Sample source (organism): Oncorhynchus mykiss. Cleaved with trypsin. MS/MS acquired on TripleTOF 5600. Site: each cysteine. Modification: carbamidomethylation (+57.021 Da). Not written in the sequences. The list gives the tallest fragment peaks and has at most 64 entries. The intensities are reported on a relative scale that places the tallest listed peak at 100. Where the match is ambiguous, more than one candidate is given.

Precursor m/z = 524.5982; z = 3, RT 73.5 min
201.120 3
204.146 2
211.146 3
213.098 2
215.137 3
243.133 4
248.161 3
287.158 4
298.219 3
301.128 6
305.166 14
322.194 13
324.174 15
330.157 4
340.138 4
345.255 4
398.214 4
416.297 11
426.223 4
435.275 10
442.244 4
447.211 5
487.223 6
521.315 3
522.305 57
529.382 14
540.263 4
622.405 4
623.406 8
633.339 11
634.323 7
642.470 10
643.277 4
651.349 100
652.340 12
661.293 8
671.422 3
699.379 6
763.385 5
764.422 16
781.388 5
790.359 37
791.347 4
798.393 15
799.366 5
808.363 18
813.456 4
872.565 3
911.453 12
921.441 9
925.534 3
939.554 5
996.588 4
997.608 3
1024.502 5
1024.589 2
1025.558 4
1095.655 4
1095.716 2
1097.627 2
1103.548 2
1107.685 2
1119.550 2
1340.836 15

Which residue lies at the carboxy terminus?
R, that is, arginine.

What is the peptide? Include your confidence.
1) SVHYSSFLESLFR (confidence 99%)

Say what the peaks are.
651.349 [y5] | 522.305 [y4] | 790.359 [b7-H2O] | 808.363 [b7] | 764.422 [y6] | 305.166 [y2-NH3] | 322.194 [y2] | 633.339 [y5-H2O] | 435.275 [y3] | 921.441 [b8] | 661.293 [b6] | 634.323 [y5-NH3] | 301.128 [int. HY] | 487.223 [b4] | 643.277 [b6-H2O] | 243.133 [int. LE]

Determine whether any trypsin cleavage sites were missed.
No, none.

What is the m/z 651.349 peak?
It is y5 at m/z 651.349: the last 5 residues (ESLFR), charge 1+.

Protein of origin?
Eukaryotic translation initiation factor 3 subunit J (EIF3J, A0A8C7URL0), residues 322 to 334 (shared; other genes: 1).